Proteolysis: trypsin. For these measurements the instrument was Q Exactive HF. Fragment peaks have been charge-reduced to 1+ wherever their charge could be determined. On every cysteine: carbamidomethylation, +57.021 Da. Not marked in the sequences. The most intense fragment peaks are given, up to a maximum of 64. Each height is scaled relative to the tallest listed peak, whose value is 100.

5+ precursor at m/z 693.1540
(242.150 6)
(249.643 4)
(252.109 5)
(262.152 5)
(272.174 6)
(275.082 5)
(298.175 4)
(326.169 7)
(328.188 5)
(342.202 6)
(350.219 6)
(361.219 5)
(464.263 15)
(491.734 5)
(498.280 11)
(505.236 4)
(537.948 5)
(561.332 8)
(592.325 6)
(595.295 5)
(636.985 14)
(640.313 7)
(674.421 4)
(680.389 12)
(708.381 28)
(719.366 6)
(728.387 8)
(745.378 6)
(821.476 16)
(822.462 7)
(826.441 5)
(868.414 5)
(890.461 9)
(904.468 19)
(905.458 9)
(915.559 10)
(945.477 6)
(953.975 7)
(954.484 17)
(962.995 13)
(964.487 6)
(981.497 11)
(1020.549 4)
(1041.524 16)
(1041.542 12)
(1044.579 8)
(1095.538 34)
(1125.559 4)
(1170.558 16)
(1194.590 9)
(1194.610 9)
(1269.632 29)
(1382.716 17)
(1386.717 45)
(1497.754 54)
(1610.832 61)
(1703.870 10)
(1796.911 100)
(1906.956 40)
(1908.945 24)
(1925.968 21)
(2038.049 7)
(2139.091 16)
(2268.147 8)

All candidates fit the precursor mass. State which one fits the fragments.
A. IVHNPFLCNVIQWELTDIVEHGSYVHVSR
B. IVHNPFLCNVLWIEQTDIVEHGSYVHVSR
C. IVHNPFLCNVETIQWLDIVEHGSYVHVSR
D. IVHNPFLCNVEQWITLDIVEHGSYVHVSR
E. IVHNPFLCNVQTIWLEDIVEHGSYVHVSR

Pick C, IVHNPFLCNVETIQWLDIVEHGSYVHVSR.

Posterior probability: 99%
Identified fragments: 242.150 [internal IQ], 249.643 [y4++], 252.109 [internal HN], 262.152 [y2], 275.082 [internal CN], 328.188 [internal DIV], 342.202 [internal LDI], 350.219 [b3], 361.219 [y3], 464.263 [b4], 498.280 [y4], 680.389 [a6], 708.381 [b6], 821.476 [b7], 904.468 [y8], 953.975 [y16-H2O++], 954.484 [y16-NH3++], 962.995 [y16++], 981.497 [b8], 1041.524 [y9], 1095.538 [b9], 1125.559 [y19-H2O++], 1170.558 [y10], 1194.610 [b10], 1269.632 [y11], 1382.716 [y12], 1497.754 [y13], 1610.832 [y14], 1796.911 [y15], 1906.956 [y16-H2O], 2038.049 [y17], 2139.091 [y18], 2268.147 [y19]